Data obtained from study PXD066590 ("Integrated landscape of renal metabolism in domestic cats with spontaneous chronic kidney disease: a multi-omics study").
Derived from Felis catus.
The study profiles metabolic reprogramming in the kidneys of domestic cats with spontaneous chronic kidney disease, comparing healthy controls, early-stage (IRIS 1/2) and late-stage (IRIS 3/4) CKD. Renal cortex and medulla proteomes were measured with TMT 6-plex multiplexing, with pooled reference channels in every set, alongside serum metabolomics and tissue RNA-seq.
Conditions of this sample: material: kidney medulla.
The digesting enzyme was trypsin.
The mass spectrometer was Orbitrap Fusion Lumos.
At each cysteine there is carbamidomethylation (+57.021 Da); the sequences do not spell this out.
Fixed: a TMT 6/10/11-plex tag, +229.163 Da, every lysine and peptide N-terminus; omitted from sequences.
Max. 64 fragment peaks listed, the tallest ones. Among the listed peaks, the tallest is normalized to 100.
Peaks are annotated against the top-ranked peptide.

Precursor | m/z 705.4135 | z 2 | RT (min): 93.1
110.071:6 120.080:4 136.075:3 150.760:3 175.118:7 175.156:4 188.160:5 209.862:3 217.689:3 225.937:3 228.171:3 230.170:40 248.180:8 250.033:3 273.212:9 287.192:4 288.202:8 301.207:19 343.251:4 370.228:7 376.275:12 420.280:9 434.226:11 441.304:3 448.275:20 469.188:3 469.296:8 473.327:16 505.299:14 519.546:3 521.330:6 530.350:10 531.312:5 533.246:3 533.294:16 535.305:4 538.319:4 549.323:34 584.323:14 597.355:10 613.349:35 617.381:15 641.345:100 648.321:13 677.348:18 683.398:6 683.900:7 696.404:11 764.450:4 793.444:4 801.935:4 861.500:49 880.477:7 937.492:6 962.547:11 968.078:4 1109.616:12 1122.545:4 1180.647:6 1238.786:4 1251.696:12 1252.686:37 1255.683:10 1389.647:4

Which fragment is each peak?
120.080: immonium F, 230.170: cleaved tag, 273.212: a1, 301.207: b1, 376.275: y1, 420.280: a2, 448.275: b2, 473.327: y2, 521.330: a3, 530.350: y3, 531.312: b3-18, 549.323: b3, 617.381: y4, 696.404: precursor-18(2+), 764.450: y5, 793.444: b5, 861.500: y6, 880.477: b6, 937.492: b7, 962.547: y7, 1109.616: y8

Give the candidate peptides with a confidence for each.
AFTPFSGPK
Confidence: very high

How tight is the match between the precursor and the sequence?
Since the calculated m/z is 705.4133, the error works out to +0.3 ppm.

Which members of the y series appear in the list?
y1, y2, y3, y4, y5, y6, y7 and y8.

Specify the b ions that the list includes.
b1, b2, b3, b5, b6 and b7.